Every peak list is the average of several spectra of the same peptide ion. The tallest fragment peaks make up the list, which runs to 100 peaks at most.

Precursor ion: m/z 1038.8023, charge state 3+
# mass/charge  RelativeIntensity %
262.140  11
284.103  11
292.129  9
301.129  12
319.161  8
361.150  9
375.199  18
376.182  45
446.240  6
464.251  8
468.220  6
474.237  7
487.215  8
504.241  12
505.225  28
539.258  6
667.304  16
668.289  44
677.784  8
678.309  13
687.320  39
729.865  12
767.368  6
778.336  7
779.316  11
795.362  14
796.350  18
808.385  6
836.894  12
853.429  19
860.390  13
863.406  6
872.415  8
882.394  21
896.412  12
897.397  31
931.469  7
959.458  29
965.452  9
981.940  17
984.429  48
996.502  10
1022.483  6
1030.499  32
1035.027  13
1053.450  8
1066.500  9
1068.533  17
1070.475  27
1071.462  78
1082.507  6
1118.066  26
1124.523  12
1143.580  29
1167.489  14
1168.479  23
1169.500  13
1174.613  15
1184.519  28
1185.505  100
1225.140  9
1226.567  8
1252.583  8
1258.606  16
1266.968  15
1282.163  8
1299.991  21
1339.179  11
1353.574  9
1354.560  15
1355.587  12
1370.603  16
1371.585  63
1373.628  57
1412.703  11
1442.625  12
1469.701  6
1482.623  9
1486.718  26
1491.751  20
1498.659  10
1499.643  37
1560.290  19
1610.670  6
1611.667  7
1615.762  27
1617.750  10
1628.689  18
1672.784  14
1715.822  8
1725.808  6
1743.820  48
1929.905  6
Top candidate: FGSSISGSHVAIDDIEGAWNSSTQYEGGN[Deamidated]K
How sure: 99%
Modifications: deamidation on N29
Formula: C133H196N36O51
Calculated mass: 3113.3850 Da
Bond coverage: 21 of 29
Peak assignments: 1185.505 = y11+ | 1071.462 = y10+ | 1371.585 = y12+ | 1373.628 = b14+ | 984.429 = y9+ | 1743.820 = b18+ | 376.182 = y4+ | 668.289 = y6+ | 687.320 = b14++ | 1499.643 = y14+ | 1030.499 = b11+ | 897.397 = y8+ | 959.458 = b10+ | 1143.580 = b12+ | 505.225 = y5+ | 1615.762 = b16+ | 1486.718 = b15+ | 1168.479 = y11-NH3+ | 1628.689 = y15+ | 796.350 = y7+ | 1258.606 = b13+ | 1354.560 = y12-NH3+ | 1167.489 = y11-H2O+ | 1672.784 = b17+ | 860.390 = b9+ | 1169.500 = y11-NH3+ M+1 | 678.309 = b14-H2O++ | 301.129 = internal WN | 1442.625 = y13+ | 836.894 = b17++ | 262.140 = y2+ | 779.316 = y7-NH3+ | 361.150 = b4-H2O+ | 1353.574 = y12-H2O+ | 1482.623 = y14-NH3+ | 965.452 = b19++ | 292.129 = b3+ | 1053.450 = y10-H2O+ | 319.161 = y3+ | 677.784 = y12-NH3++ | 1715.822 = a18+ | 872.415 = b18++ | 487.215 = y5-H2O+ | 474.237 = b5-H2O+ | 931.469 = a10+ | 1611.667 = y15-NH3+ | 778.336 = y7-H2O+ | 808.385 = b16++ | 1022.483 = b20++ | 1929.905 = b19+ | 1725.808 = b18-H2O+ | 1610.670 = y15-H2O+ | 863.406 = b18-H2O++

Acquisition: Source species: Escherichia coli. Fragmentation was done with HCD.